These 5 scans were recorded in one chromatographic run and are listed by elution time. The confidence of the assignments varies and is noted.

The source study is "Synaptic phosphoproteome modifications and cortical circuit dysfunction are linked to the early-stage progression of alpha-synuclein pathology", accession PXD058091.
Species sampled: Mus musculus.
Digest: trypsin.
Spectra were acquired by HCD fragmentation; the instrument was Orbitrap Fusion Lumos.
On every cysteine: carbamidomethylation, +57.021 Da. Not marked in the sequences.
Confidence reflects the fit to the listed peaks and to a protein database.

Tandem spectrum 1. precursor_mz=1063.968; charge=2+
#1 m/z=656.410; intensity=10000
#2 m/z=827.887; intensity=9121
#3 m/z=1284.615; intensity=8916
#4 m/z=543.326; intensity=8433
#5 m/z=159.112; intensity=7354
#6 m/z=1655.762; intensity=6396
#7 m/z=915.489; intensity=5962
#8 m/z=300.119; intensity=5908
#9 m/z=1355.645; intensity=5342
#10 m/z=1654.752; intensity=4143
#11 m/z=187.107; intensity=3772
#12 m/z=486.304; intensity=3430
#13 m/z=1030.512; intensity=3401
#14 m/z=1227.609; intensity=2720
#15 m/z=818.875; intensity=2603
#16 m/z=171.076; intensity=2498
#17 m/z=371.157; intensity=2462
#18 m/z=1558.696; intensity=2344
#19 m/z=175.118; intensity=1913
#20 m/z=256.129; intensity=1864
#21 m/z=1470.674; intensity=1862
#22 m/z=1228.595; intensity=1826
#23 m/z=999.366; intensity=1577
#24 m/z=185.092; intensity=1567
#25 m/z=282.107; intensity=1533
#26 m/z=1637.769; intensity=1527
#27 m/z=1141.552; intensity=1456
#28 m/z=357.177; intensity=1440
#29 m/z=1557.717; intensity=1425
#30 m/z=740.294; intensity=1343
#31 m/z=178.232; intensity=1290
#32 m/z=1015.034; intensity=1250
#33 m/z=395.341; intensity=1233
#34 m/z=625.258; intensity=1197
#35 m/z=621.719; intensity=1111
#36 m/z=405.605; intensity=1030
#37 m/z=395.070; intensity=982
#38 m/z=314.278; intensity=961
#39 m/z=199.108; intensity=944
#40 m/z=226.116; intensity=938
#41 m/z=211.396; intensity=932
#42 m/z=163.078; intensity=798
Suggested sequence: SVSTPSDAGS[Phospho]QDSGDLGPLTR (0.99)
Monoisotopic mass: 2125.9165 Da
Matched intensity: 80%
Precursor neutral mass: 2125.921 Da
Order taken from the database: S1-V2, S3-Q11, S13-D15, P18-T20
Assignments:
#1 m/z=656.410; intensity=10000; label=y(6)
#2 m/z=827.887; intensity=9121; label=y(17)-H3PO4²⁺
#3 m/z=1284.615; intensity=8916; label=y(13)-H3PO4
#4 m/z=543.326; intensity=8433; label=y(5)
#5 m/z=159.112; intensity=7354; label=a(2)
#6 m/z=1655.762; intensity=6396; label=y(17)-H3PO4 M+1
#7 m/z=915.489; intensity=5962; label=y(9)
#8 m/z=300.119; intensity=5908; label=int(PSD)
#9 m/z=1355.645; intensity=5342; label=y(14)-H3PO4
#10 m/z=1654.752; intensity=4143; label=y(17)-H3PO4
#11 m/z=187.107; intensity=3772; label=b(2)
#12 m/z=486.304; intensity=3430; label=y(4)
#13 m/z=1030.512; intensity=3401; label=y(10)
#14 m/z=1227.609; intensity=2720; label=y(12)-H3PO4
#15 m/z=818.875; intensity=2603; label=unassigned
#16 m/z=171.076; intensity=2498; label=unassigned
#17 m/z=371.157; intensity=2462; label=int(PSDA)
#18 m/z=1558.696; intensity=2344; label=unassigned
#19 m/z=175.118; intensity=1913; label=y(1)
#20 m/z=256.129; intensity=1864; label=b(3)-H2O
#21 m/z=1470.674; intensity=1862; label=y(15)-H3PO4
#22 m/z=1228.595; intensity=1826; label=unassigned
#23 m/z=999.366; intensity=1577; label=unassigned
#24 m/z=185.092; intensity=1567; label=int(PS)
#25 m/z=282.107; intensity=1533; label=int(PSD-H2O)
#26 m/z=1637.769; intensity=1527; label=unassigned
#27 m/z=1141.552; intensity=1456; label=y(11)-NH3
#28 m/z=357.177; intensity=1440; label=b(4)-H2O
#29 m/z=1557.717; intensity=1425; label=y(16)-H3PO4
#30 m/z=740.294; intensity=1343; label=unassigned
#31 m/z=178.232; intensity=1290; label=unassigned
#32 m/z=1015.034; intensity=1250; label=unassigned
#33 m/z=395.341; intensity=1233; label=unassigned
#34 m/z=625.258; intensity=1197; label=unassigned
#35 m/z=621.719; intensity=1111; label=unassigned
#36 m/z=405.605; intensity=1030; label=unassigned
#37 m/z=395.070; intensity=982; label=unassigned
#38 m/z=314.278; intensity=961; label=unassigned
#39 m/z=199.108; intensity=944; label=int(TP)
#40 m/z=226.116; intensity=938; label=unassigned
#41 m/z=211.396; intensity=932; label=unassigned
#42 m/z=163.078; intensity=798; label=unassigned

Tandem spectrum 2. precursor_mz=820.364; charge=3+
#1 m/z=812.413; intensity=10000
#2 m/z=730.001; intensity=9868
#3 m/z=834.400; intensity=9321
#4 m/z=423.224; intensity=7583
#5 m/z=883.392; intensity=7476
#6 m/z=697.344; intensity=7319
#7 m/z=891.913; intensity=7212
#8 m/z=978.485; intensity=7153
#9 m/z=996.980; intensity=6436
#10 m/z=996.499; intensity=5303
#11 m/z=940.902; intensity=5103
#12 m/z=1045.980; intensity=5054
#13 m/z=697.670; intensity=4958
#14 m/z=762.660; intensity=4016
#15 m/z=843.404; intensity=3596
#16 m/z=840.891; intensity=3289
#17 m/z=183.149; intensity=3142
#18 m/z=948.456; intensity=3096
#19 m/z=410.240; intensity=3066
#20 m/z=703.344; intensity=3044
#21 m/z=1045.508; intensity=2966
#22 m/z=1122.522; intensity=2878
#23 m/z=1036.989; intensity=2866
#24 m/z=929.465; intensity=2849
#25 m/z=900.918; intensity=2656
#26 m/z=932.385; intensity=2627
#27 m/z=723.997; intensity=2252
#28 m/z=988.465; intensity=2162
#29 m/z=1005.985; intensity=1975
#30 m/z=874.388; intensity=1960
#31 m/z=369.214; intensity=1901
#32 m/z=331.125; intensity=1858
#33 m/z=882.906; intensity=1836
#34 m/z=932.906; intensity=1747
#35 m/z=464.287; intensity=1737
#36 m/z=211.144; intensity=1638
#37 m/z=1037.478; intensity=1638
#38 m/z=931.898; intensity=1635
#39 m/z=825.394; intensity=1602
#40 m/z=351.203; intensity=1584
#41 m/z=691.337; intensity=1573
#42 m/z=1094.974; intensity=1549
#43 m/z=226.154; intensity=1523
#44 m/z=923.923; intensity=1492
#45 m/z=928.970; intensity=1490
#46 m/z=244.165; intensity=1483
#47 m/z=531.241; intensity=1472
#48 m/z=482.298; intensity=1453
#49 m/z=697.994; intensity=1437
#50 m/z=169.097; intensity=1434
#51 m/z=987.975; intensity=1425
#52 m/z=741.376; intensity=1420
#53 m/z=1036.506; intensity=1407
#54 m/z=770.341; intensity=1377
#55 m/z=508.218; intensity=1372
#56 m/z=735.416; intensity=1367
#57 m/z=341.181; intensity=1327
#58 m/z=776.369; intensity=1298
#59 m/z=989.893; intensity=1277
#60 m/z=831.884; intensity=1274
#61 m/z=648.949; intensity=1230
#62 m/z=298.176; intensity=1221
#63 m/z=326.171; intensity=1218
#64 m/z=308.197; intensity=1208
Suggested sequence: CENT[Phospho]PLIGRESPPPSYTSSMR (0.30) or CENTPLIGRES[Phospho]PPPSYTSSMR (0.20) or anything else (0.50)
Too few site-determining ions to place the modification firmly.
Precursor neutral mass: 2458.070 Da
Assignments (first sequence):
#1 m/z=812.413; intensity=10000; label=unassigned
#2 m/z=730.001; intensity=9868; label=unassigned
#3 m/z=834.400; intensity=9321; label=unassigned
#4 m/z=423.224; intensity=7583; label=unassigned
#5 m/z=883.392; intensity=7476; label=unassigned
#6 m/z=697.344; intensity=7319; label=unassigned
#7 m/z=891.913; intensity=7212; label=unassigned
#8 m/z=978.485; intensity=7153; label=unassigned
#9 m/z=996.980; intensity=6436; label=unassigned
#10 m/z=996.499; intensity=5303; label=unassigned
#11 m/z=940.902; intensity=5103; label=unassigned
#12 m/z=1045.980; intensity=5054; label=unassigned
#13 m/z=697.670; intensity=4958; label=unassigned
#14 m/z=762.660; intensity=4016; label=unassigned
#15 m/z=843.404; intensity=3596; label=unassigned
#16 m/z=840.891; intensity=3289; label=unassigned
#17 m/z=183.149; intensity=3142; label=unassigned
#18 m/z=948.456; intensity=3096; label=unassigned
#19 m/z=410.240; intensity=3066; label=unassigned
#20 m/z=703.344; intensity=3044; label=unassigned
#21 m/z=1045.508; intensity=2966; label=unassigned
#22 m/z=1122.522; intensity=2878; label=y(10)
#23 m/z=1036.989; intensity=2866; label=unassigned
#24 m/z=929.465; intensity=2849; label=y(17)-NH3²⁺
#25 m/z=900.918; intensity=2656; label=unassigned
#26 m/z=932.385; intensity=2627; label=unassigned
#27 m/z=723.997; intensity=2252; label=unassigned
#28 m/z=988.465; intensity=2162; label=unassigned
#29 m/z=1005.985; intensity=1975; label=unassigned
#30 m/z=874.388; intensity=1960; label=unassigned
#31 m/z=369.214; intensity=1901; label=unassigned
#32 m/z=331.125; intensity=1858; label=unassigned
#33 m/z=882.906; intensity=1836; label=unassigned
#34 m/z=932.906; intensity=1747; label=unassigned
#35 m/z=464.287; intensity=1737; label=unassigned
#36 m/z=211.144; intensity=1638; label=unassigned
#37 m/z=1037.478; intensity=1638; label=unassigned
#38 m/z=931.898; intensity=1635; label=unassigned
#39 m/z=825.394; intensity=1602; label=unassigned
#40 m/z=351.203; intensity=1584; label=unassigned
#41 m/z=691.337; intensity=1573; label=unassigned
#42 m/z=1094.974; intensity=1549; label=unassigned
#43 m/z=226.154; intensity=1523; label=unassigned
#44 m/z=923.923; intensity=1492; label=unassigned
#45 m/z=928.970; intensity=1490; label=y(17)-H2O²⁺
#46 m/z=244.165; intensity=1483; label=unassigned
#47 m/z=531.241; intensity=1472; label=unassigned
#48 m/z=482.298; intensity=1453; label=unassigned
#49 m/z=697.994; intensity=1437; label=unassigned
#50 m/z=169.097; intensity=1434; label=unassigned
#51 m/z=987.975; intensity=1425; label=unassigned
#52 m/z=741.376; intensity=1420; label=unassigned
#53 m/z=1036.506; intensity=1407; label=y(19)-H3PO4²⁺
#54 m/z=770.341; intensity=1377; label=unassigned
#55 m/z=508.218; intensity=1372; label=unassigned
#56 m/z=735.416; intensity=1367; label=unassigned
#57 m/z=341.181; intensity=1327; label=unassigned
#58 m/z=776.369; intensity=1298; label=y(14)²⁺
#59 m/z=989.893; intensity=1277; label=unassigned
#60 m/z=831.884; intensity=1274; label=unassigned
#61 m/z=648.949; intensity=1230; label=unassigned
#62 m/z=298.176; intensity=1221; label=unassigned
#63 m/z=326.171; intensity=1218; label=unassigned
#64 m/z=308.197; intensity=1208; label=unassigned

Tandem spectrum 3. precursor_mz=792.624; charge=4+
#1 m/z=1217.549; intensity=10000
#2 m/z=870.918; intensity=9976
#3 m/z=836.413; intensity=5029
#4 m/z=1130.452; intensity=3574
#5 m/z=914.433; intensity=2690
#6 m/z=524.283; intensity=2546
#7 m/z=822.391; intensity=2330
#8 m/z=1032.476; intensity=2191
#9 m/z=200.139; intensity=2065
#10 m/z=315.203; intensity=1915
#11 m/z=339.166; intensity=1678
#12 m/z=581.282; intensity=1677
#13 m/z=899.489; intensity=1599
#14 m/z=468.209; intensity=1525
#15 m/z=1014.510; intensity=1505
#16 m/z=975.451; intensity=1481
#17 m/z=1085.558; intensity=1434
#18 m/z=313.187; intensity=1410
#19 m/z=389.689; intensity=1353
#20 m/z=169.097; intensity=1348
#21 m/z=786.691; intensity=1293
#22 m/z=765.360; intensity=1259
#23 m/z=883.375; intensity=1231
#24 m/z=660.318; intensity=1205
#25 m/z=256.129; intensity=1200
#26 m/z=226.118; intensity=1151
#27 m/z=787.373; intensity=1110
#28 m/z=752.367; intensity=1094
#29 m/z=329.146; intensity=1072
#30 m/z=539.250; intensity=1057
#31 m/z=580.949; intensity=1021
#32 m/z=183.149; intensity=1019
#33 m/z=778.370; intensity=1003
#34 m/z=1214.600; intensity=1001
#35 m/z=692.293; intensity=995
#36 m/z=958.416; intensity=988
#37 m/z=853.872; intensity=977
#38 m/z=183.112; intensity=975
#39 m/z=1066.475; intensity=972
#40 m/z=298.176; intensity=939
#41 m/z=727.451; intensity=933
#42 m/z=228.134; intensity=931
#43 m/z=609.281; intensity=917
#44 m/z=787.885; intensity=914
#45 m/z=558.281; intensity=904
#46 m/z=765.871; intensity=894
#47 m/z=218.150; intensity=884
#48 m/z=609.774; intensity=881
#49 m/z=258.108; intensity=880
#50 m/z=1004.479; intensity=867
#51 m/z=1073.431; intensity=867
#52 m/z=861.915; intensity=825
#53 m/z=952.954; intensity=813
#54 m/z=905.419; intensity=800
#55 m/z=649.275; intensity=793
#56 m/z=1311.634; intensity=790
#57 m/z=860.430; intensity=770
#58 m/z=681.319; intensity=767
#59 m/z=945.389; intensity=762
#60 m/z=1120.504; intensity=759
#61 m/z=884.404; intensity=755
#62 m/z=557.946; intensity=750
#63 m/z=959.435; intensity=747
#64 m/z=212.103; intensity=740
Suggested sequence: T[Phospho]PSSPSKSPASFEIPASTTEADGDGLNKPAK (0.30) or TPSS[Phospho]PSKSPASFEIPASTTEADGDGLNKPAK (0.30) or TPSSPSKS[Phospho]PASFEIPASTTEADGDGLNKPAK (0.10) or TPS[Phospho]SPSKSPASFEIPASTTEADGDGLNKPAK (0.05) or anything else (0.25)
Too few site-determining ions to place the modification firmly.
Precursor neutral mass: 3166.467 Da
Assignments (first sequence):
#1 m/z=1217.549; intensity=10000; label=unassigned
#2 m/z=870.918; intensity=9976; label=unassigned
#3 m/z=836.413; intensity=5029; label=y(17)²⁺
#4 m/z=1130.452; intensity=3574; label=unassigned
#5 m/z=914.433; intensity=2690; label=unassigned
#6 m/z=524.283; intensity=2546; label=unassigned
#7 m/z=822.391; intensity=2330; label=unassigned
#8 m/z=1032.476; intensity=2191; label=unassigned
#9 m/z=200.139; intensity=2065; label=y(2)-H2O
#10 m/z=315.203; intensity=1915; label=y(3)
#11 m/z=339.166; intensity=1678; label=unassigned
#12 m/z=581.282; intensity=1677; label=unassigned
#13 m/z=899.489; intensity=1599; label=y(9)
#14 m/z=468.209; intensity=1525; label=unassigned
#15 m/z=1014.510; intensity=1505; label=unassigned
#16 m/z=975.451; intensity=1481; label=unassigned
#17 m/z=1085.558; intensity=1434; label=y(11)
#18 m/z=313.187; intensity=1410; label=int(PSK)
#19 m/z=389.689; intensity=1353; label=unassigned
#20 m/z=169.097; intensity=1348; label=unassigned
#21 m/z=786.691; intensity=1293; label=unassigned
#22 m/z=765.360; intensity=1259; label=unassigned
#23 m/z=883.375; intensity=1231; label=unassigned
#24 m/z=660.318; intensity=1205; label=unassigned
#25 m/z=256.129; intensity=1200; label=int(SPA)
#26 m/z=226.118; intensity=1151; label=unassigned
#27 m/z=787.373; intensity=1110; label=unassigned
#28 m/z=752.367; intensity=1094; label=y(15)²⁺
#29 m/z=329.146; intensity=1072; label=unassigned
#30 m/z=539.250; intensity=1057; label=b(6)-H3PO4
#31 m/z=580.949; intensity=1021; label=unassigned
#32 m/z=183.149; intensity=1019; label=unassigned
#33 m/z=778.370; intensity=1003; label=unassigned
#34 m/z=1214.600; intensity=1001; label=y(12)
#35 m/z=692.293; intensity=995; label=b(13)²⁺
#36 m/z=958.416; intensity=988; label=unassigned
#37 m/z=853.872; intensity=977; label=unassigned
#38 m/z=183.112; intensity=975; label=unassigned
#39 m/z=1066.475; intensity=972; label=unassigned
#40 m/z=298.176; intensity=939; label=y(3)-NH3
#41 m/z=727.451; intensity=933; label=y(7)
#42 m/z=228.134; intensity=931; label=unassigned
#43 m/z=609.281; intensity=917; label=unassigned
#44 m/z=787.885; intensity=914; label=y(16)²⁺
#45 m/z=558.281; intensity=904; label=y(17)³⁺ M+1
#46 m/z=765.871; intensity=894; label=unassigned
#47 m/z=218.150; intensity=884; label=y(2)
#48 m/z=609.774; intensity=881; label=unassigned
#49 m/z=258.108; intensity=880; label=unassigned
#50 m/z=1004.479; intensity=867; label=unassigned
#51 m/z=1073.431; intensity=867; label=unassigned
#52 m/z=861.915; intensity=825; label=unassigned
#53 m/z=952.954; intensity=813; label=unassigned
#54 m/z=905.419; intensity=800; label=unassigned
#55 m/z=649.275; intensity=793; label=unassigned
#56 m/z=1311.634; intensity=790; label=unassigned
#57 m/z=860.430; intensity=770; label=unassigned
#58 m/z=681.319; intensity=767; label=unassigned
#59 m/z=945.389; intensity=762; label=unassigned
#60 m/z=1120.504; intensity=759; label=unassigned
#61 m/z=884.404; intensity=755; label=unassigned
#62 m/z=557.946; intensity=750; label=y(17)³⁺
#63 m/z=959.435; intensity=747; label=unassigned
#64 m/z=212.103; intensity=740; label=unassigned

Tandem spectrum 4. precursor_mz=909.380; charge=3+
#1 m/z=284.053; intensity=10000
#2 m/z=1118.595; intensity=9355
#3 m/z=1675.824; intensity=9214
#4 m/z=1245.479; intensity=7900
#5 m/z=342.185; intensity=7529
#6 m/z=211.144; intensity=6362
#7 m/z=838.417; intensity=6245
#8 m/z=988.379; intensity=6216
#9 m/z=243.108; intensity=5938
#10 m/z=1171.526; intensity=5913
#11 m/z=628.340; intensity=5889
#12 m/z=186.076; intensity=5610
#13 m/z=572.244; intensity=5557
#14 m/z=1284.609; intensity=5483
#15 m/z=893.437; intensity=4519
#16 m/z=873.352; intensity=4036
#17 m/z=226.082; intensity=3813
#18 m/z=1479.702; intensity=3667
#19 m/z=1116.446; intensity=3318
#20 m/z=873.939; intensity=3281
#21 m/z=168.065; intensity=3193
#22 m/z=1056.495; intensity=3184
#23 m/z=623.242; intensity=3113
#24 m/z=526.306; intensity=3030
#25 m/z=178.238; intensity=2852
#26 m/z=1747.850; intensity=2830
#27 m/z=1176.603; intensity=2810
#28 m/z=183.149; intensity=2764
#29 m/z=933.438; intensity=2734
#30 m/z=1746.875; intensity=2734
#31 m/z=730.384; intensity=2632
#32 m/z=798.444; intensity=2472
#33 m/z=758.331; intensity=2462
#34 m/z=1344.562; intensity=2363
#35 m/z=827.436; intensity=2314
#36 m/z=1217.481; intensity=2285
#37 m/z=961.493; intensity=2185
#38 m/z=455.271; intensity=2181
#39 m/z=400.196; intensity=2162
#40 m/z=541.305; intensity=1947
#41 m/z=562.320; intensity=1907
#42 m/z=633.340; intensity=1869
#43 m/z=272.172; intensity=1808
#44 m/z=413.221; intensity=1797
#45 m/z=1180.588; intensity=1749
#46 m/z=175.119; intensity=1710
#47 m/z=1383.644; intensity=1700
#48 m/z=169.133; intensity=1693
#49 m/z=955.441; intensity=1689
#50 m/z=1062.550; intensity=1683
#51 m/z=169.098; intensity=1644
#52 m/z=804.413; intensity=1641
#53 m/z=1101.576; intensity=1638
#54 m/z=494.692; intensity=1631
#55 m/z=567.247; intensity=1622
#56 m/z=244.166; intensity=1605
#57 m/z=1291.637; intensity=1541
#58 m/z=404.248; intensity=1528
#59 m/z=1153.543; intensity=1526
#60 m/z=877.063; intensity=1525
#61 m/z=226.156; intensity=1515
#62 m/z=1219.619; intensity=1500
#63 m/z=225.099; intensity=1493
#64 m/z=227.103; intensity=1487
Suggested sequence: GRADGDWDDQEVLDYFS[Phospho]DKESAK (0.90) or GRADGDWDDQEVLDYFSDKES[Phospho]AK (0.10)
Too few site-determining ions to place the modification firmly.
Monoisotopic mass: 2725.1181 Da
Matched intensity: 29%
Precursor neutral mass: 2725.118 Da
Order taken from the database: G1-D4, G5-D6, L13-D18, K19-K23
Assignments (first sequence):
#1 m/z=284.053; intensity=10000; label=unassigned
#2 m/z=1118.595; intensity=9355; label=unassigned
#3 m/z=1675.824; intensity=9214; label=unassigned
#4 m/z=1245.479; intensity=7900; label=b(11)
#5 m/z=342.185; intensity=7529; label=unassigned
#6 m/z=211.144; intensity=6362; label=unassigned
#7 m/z=838.417; intensity=6245; label=unassigned
#8 m/z=988.379; intensity=6216; label=b(9)
#9 m/z=243.108; intensity=5938; label=unassigned
#10 m/z=1171.526; intensity=5913; label=y(10)-H3PO4
#11 m/z=628.340; intensity=5889; label=unassigned
#12 m/z=186.076; intensity=5610; label=unassigned
#13 m/z=572.244; intensity=5557; label=b(6)
#14 m/z=1284.609; intensity=5483; label=y(11)-H3PO4
#15 m/z=893.437; intensity=4519; label=y(8)-H3PO4
#16 m/z=873.352; intensity=4036; label=b(8)
#17 m/z=226.082; intensity=3813; label=unassigned
#18 m/z=1479.702; intensity=3667; label=unassigned
#19 m/z=1116.446; intensity=3318; label=b(10)
#20 m/z=873.939; intensity=3281; label=unassigned
#21 m/z=168.065; intensity=3193; label=unassigned
#22 m/z=1056.495; intensity=3184; label=y(9)-H3PO4
#23 m/z=623.242; intensity=3113; label=b(11)²⁺
#24 m/z=526.306; intensity=3030; label=unassigned
#25 m/z=178.238; intensity=2852; label=unassigned
#26 m/z=1747.850; intensity=2830; label=unassigned
#27 m/z=1176.603; intensity=2810; label=unassigned
#28 m/z=183.149; intensity=2764; label=unassigned
#29 m/z=933.438; intensity=2734; label=unassigned
#30 m/z=1746.875; intensity=2734; label=unassigned
#31 m/z=730.384; intensity=2632; label=unassigned
#32 m/z=798.444; intensity=2472; label=unassigned
#33 m/z=758.331; intensity=2462; label=b(7)
#34 m/z=1344.562; intensity=2363; label=b(12)
#35 m/z=827.436; intensity=2314; label=unassigned
#36 m/z=1217.481; intensity=2285; label=a(11)
#37 m/z=961.493; intensity=2185; label=unassigned
#38 m/z=455.271; intensity=2181; label=unassigned
#39 m/z=400.196; intensity=2162; label=b(4)
#40 m/z=541.305; intensity=1947; label=unassigned
#41 m/z=562.320; intensity=1907; label=y(5)
#42 m/z=633.340; intensity=1869; label=unassigned
#43 m/z=272.172; intensity=1808; label=unassigned
#44 m/z=413.221; intensity=1797; label=unassigned
#45 m/z=1180.588; intensity=1749; label=unassigned
#46 m/z=175.119; intensity=1710; label=unassigned
#47 m/z=1383.644; intensity=1700; label=unassigned
#48 m/z=169.133; intensity=1693; label=unassigned
#49 m/z=955.441; intensity=1689; label=unassigned
#50 m/z=1062.550; intensity=1683; label=unassigned
#51 m/z=169.098; intensity=1644; label=unassigned
#52 m/z=804.413; intensity=1641; label=unassigned
#53 m/z=1101.576; intensity=1638; label=unassigned
#54 m/z=494.692; intensity=1631; label=b(9)²⁺
#55 m/z=567.247; intensity=1622; label=unassigned
#56 m/z=244.166; intensity=1605; label=unassigned
#57 m/z=1291.637; intensity=1541; label=unassigned
#58 m/z=404.248; intensity=1528; label=unassigned
#59 m/z=1153.543; intensity=1526; label=unassigned
#60 m/z=877.063; intensity=1525; label=unassigned
#61 m/z=226.156; intensity=1515; label=unassigned
#62 m/z=1219.619; intensity=1500; label=unassigned
#63 m/z=225.099; intensity=1493; label=unassigned
#64 m/z=227.103; intensity=1487; label=unassigned

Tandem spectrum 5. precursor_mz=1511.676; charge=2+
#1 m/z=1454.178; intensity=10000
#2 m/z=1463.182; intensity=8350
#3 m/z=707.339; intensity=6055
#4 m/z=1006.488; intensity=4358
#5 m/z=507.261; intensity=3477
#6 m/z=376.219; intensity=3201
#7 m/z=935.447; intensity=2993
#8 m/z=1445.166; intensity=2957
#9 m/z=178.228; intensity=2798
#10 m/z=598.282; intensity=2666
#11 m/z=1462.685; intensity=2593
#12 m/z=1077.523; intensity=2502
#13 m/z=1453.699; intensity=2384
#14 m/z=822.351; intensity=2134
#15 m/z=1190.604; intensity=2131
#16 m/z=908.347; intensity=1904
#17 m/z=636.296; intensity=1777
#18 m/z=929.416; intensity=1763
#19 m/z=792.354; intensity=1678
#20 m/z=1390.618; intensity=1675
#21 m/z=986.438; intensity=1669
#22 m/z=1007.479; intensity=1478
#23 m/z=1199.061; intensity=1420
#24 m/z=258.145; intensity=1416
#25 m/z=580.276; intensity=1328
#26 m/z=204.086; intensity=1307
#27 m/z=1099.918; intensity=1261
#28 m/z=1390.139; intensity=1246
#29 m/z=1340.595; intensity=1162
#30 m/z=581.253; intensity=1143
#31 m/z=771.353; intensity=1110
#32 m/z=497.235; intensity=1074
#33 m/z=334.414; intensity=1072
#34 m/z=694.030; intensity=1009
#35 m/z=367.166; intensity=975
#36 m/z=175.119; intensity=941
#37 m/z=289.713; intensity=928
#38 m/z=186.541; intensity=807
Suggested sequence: KSEPSS[Phospho]PDHGSSAIEQDLAALDAEMTQK (0.55) or KS[Phospho]EPSSPDHGSSAIEQDLAALDAEMTQK (0.10) or KSEPS[Phospho]SPDHGSSAIEQDLAALDAEMTQK (0.10) or KSEPSSPDHGSS[Phospho]AIEQDLAALDAEMTQK (0.05) or anything else (0.20)
Too few site-determining ions to place the modification firmly.
Precursor neutral mass: 3021.337 Da
Assignments (first sequence):
#1 m/z=1454.178; intensity=10000; label=unassigned
#2 m/z=1463.182; intensity=8350; label=precursor-H3PO4²⁺ M+1
#3 m/z=707.339; intensity=6055; label=y(6)
#4 m/z=1006.488; intensity=4358; label=y(9)
#5 m/z=507.261; intensity=3477; label=y(4)
#6 m/z=376.219; intensity=3201; label=y(3)
#7 m/z=935.447; intensity=2993; label=y(8)
#8 m/z=1445.166; intensity=2957; label=unassigned
#9 m/z=178.228; intensity=2798; label=unassigned
#10 m/z=598.282; intensity=2666; label=b(6)-H3PO4
#11 m/z=1462.685; intensity=2593; label=precursor-H3PO4²⁺
#12 m/z=1077.523; intensity=2502; label=y(10)
#13 m/z=1453.699; intensity=2384; label=unassigned
#14 m/z=822.351; intensity=2134; label=unassigned
#15 m/z=1190.604; intensity=2131; label=y(11)
#16 m/z=908.347; intensity=1904; label=b(8)
#17 m/z=636.296; intensity=1777; label=y(5)
#18 m/z=929.416; intensity=1763; label=unassigned
#19 m/z=792.354; intensity=1678; label=unassigned
#20 m/z=1390.618; intensity=1675; label=unassigned
#21 m/z=986.438; intensity=1669; label=unassigned
#22 m/z=1007.479; intensity=1478; label=unassigned
#23 m/z=1199.061; intensity=1420; label=unassigned
#24 m/z=258.145; intensity=1416; label=y(2)-NH3
#25 m/z=580.276; intensity=1328; label=unassigned
#26 m/z=204.086; intensity=1307; label=unassigned
#27 m/z=1099.918; intensity=1261; label=unassigned
#28 m/z=1390.139; intensity=1246; label=unassigned
#29 m/z=1340.595; intensity=1162; label=unassigned
#30 m/z=581.253; intensity=1143; label=unassigned
#31 m/z=771.353; intensity=1110; label=unassigned
#32 m/z=497.235; intensity=1074; label=unassigned
#33 m/z=334.414; intensity=1072; label=unassigned
#34 m/z=694.030; intensity=1009; label=unassigned
#35 m/z=367.166; intensity=975; label=unassigned
#36 m/z=175.119; intensity=941; label=unassigned
#37 m/z=289.713; intensity=928; label=unassigned
#38 m/z=186.541; intensity=807; label=unassigned